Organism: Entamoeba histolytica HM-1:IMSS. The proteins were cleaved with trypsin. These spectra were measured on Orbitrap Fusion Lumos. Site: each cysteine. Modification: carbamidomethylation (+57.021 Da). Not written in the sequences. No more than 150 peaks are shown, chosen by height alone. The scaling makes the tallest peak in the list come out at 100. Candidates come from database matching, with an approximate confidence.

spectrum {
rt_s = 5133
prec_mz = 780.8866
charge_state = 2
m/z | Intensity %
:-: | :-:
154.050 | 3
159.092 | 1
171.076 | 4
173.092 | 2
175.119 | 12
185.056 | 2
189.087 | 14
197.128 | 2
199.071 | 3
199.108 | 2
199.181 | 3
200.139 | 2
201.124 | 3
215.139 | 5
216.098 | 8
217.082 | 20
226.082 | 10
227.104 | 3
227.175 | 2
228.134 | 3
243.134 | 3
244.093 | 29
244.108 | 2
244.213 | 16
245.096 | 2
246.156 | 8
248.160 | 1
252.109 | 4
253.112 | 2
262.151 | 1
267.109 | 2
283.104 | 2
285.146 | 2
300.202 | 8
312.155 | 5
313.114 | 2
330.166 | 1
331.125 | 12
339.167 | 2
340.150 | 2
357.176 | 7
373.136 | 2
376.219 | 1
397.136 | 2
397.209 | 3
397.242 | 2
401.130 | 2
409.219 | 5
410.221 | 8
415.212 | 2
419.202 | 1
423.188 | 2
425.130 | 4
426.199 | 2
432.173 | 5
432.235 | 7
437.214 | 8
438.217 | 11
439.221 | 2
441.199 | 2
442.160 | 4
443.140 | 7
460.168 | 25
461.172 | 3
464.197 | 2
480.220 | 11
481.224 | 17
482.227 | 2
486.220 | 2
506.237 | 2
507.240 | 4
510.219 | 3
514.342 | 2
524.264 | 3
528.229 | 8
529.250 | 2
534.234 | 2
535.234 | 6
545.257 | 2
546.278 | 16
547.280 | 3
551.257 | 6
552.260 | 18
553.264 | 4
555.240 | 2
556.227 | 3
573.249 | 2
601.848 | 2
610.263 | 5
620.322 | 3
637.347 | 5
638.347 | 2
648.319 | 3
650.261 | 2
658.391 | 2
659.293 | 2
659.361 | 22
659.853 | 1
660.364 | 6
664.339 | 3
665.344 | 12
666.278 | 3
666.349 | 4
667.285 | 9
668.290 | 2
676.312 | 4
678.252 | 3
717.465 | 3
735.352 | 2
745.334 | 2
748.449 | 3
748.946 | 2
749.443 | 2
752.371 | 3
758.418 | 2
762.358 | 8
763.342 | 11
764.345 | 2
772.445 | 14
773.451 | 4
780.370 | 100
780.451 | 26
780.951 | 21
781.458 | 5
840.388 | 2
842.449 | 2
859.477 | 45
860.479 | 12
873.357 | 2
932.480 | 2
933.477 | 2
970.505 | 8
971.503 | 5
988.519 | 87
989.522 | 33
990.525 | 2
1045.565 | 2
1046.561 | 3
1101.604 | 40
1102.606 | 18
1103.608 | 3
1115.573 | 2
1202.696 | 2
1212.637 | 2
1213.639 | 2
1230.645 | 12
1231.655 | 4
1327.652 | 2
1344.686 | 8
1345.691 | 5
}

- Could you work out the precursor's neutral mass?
  Applying (m/z − 1.00728) × 2 yields 1559.759 Da.

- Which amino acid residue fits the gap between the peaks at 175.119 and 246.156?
  Gap: 71.037 | Match: alanine (A) | Residue mass: 71.037

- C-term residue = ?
  R, that is, arginine.

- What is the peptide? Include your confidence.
  1) SENEIESLLNWAR, probability 99%

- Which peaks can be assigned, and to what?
  175.119 [y1] | 246.156 [y2] | 432.235 [y3] | 546.278 [y4] | 659.361 [y5] | 772.445 [y6] | 859.477 [y7] | 988.519 [y8] | 1101.604 [y9] | 1230.645 [y10] | 1344.686 [y11] | 217.082 [b2] | 331.125 [b3] | 460.168 [b4] | 573.249 [b5] | 415.212 [y3-NH3] | 529.250 [y4-NH3] | 842.449 [y7-NH3] | 970.505 [y8-H2O] | 1212.637 [y10-H2O] | 1327.652 [y11-NH3] | 664.339 [y11-NH3^2] | 199.071 [b2-H2O] | 313.114 [b3-H2O] | 442.160 [b4-H2O] | 443.140 [b4-NH3] | 555.240 [b5-H2O] | 556.227 [b5-NH3] | 189.087 [a2] | 432.173 [a4] | 545.257 [a5] | 199.181 [internal LL-CO] | 200.139 [internal LN-CO] | 201.124 [internal SL] | 215.139 [internal EI-CO] | 216.098 [internal EN-CO] | 226.082 [internal EN-H2O] | 227.175 [internal LL] | 228.134 [internal LN] | 243.134 [internal EI] | 244.093 [internal EN] | 312.155 [internal IES-H2O] | 330.166 [internal IES] | 339.167 [internal NEI-H2O] | 357.176 [internal NEI] | 373.136 [internal ENE] | 486.220 [internal ENEI] | 159.092 [immonium W] | 245.096 [internal EN iso1] | 461.172 [b4 iso1] | 547.280 [y4 iso1] | 660.364 [y5 iso1] | 773.451 [y6 iso1] | 860.479 [y7 iso1] | 971.503 [y8-H2O iso1] | 989.522 [y8 iso1] | 990.525 [y8 iso2] | 1102.606 [y9 iso1] | 1103.608 [y9 iso2] | 1213.639 [y10-H2O iso1] | 1231.655 [y10 iso1] | 1345.691 [y11 iso1]

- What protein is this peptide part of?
  AIG1 family protein, putative (EHI_180390, C4M288), residues 191 to 203.

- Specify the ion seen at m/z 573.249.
  The ion b5 gives the peak at m/z 573.249; it corresponds to the first 5 residues (SENEI), charge 1+.